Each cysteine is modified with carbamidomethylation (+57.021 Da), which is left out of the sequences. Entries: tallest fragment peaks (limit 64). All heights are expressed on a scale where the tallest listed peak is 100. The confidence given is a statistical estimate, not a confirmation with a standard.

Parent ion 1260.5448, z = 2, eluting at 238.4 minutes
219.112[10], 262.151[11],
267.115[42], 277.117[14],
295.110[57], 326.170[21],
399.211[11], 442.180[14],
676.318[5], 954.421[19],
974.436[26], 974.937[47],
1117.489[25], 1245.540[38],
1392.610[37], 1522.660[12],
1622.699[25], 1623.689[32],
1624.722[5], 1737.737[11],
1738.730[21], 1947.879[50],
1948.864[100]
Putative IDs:
* YM[Oxidation]FDPLDTEFGAYFMNYHSR | 0.90
Cleavages seen: 10 of 19
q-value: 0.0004
Order not fixed by the main ion series: Y1-D4, P5-L6, T8-E9, G11-A12, F14-M15, N16-Y17, S19-R20
Peak labels: y2 (262.151), M[Oxidation]F-28 internal (267.115), EF internal (277.117), M[Oxidation]F internal (295.110), DPL internal (326.170), y3 (399.211), YFM internal (442.180), y5 (676.318), y7 (954.421), y16^2 (974.436), y16^2 M+1 (974.937), y8 (1117.489), y10 (1245.540), y11 (1392.610), y13 (1622.699), y13 M+1 (1623.689), y14 (1737.737), y14 M+1 (1738.730), y16 (1947.879)

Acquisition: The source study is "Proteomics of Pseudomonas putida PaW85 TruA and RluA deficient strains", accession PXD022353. Species sampled: Pseudomonas putida KT2440. Recorded for this sample: strain: PaW85 (KT2440 isogenic); material: whole cells; genotype: wild type; medium: M9 glucose + casamino acids; time: mid-log phase. The proteins underwent trypsin digestion. Data were collected on LTQ Orbitrap XL.